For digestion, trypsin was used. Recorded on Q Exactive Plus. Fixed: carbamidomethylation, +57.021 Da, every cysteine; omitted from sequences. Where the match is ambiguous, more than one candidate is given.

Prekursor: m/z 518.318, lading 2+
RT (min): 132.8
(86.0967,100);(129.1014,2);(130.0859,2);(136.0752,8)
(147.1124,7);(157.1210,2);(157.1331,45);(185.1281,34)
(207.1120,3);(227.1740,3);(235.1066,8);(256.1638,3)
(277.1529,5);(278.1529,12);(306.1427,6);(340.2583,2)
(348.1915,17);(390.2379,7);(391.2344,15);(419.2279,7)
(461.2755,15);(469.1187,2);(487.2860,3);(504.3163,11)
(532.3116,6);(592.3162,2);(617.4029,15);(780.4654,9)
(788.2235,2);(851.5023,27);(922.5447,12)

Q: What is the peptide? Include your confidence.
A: LAAYLLLMK
Estimated confidence: confident

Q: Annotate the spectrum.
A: 86.0967 imm. L/I | 129.1014 y1-H2O | 130.0859 y1-NH3 | 136.0752 imm. Y | 147.1124 y1 | 157.1331 a2 | 185.1281 b2 | 207.1120 AY-CO internal | 227.1740 LL internal | 235.1066 AY internal | 256.1638 b3 | 277.1529 YL internal | 278.1529 y2 | 306.1427 AAY internal | 340.2583 LLL internal | 348.1915 AYL internal | 390.2379 YLL internal | 391.2344 y3 | 419.2279 b4 | 461.2755 AYLL internal | 504.3163 y4 | 532.3116 b5 | 617.4029 y5 | 780.4654 y6 | 851.5023 y7 | 922.5447 y8